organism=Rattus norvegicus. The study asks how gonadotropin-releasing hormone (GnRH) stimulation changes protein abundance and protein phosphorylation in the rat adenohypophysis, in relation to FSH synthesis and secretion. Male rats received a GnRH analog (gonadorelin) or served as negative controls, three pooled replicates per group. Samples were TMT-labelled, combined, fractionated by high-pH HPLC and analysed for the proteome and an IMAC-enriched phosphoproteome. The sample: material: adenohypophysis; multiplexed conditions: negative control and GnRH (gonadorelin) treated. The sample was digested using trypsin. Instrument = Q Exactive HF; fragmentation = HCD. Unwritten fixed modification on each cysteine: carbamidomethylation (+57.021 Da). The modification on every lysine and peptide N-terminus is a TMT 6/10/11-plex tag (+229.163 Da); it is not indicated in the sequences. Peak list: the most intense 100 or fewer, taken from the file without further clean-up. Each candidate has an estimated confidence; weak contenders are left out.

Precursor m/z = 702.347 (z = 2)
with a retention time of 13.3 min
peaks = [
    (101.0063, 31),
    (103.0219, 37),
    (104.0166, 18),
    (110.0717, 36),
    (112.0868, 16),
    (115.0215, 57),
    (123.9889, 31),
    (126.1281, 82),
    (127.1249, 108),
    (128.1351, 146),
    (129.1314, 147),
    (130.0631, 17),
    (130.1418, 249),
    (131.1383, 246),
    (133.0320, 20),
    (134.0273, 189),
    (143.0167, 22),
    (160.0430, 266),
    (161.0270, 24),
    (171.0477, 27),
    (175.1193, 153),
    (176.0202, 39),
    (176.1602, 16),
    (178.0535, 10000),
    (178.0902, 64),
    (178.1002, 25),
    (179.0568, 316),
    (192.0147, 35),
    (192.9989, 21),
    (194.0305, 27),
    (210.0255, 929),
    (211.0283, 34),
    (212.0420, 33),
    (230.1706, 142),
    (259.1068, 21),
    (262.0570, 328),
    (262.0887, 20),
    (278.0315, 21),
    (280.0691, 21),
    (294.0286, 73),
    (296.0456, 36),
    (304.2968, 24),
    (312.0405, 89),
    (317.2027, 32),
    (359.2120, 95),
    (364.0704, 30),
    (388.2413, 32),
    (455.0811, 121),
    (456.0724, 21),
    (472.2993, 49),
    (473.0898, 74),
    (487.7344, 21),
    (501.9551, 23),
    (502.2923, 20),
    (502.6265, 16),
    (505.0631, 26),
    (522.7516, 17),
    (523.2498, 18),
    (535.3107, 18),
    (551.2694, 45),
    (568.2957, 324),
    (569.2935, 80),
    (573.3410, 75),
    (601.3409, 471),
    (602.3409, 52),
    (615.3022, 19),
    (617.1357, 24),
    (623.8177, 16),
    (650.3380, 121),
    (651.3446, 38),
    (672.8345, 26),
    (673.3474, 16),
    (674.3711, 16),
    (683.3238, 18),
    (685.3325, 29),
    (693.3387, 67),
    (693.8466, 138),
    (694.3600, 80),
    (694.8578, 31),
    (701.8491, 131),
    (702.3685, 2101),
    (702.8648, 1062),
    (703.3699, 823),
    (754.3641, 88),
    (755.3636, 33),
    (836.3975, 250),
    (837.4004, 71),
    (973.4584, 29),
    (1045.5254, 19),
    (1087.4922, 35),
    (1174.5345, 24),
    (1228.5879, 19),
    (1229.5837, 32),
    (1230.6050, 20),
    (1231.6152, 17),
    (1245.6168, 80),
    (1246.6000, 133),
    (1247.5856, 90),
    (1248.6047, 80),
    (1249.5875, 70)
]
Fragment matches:
y1	175.1193
y5	568.2957
y6	683.3238
y7	754.3641
y10	1087.4922
b1	317.2027
b2	388.2413
b3	535.3107
b4	650.3380
b6	836.3975
b7	973.4584
b8 2+	522.7516
b9 2+	551.2694
b10	1229.5837
b10 2+	615.3022
prec-H2O 2+	693.3387
prec-NH3 2+	693.8466
Imm-H	110.0717
Imm-R-NH3	112.0868
tag ion	230.1706
reporter ion	126.1281
reporter ion	127.1249
reporter ion	128.1351
reporter ion	129.1314
reporter ion	130.1418
reporter ion	131.1383
b8 2+ iso1	523.2498
y5 iso1	569.2935
b4 iso1	651.3446
y7 iso1	755.3636
b6 iso1	837.4004
Putative peptide: SAFDADHAGQR
Chance of being right: 90%
Next best: -
Mods: only the fixed ones
Molecular formula: C56[13C]4H91N18[15N]O20
Share of listed intensity explained: 13%
Bond coverage: 10 of 10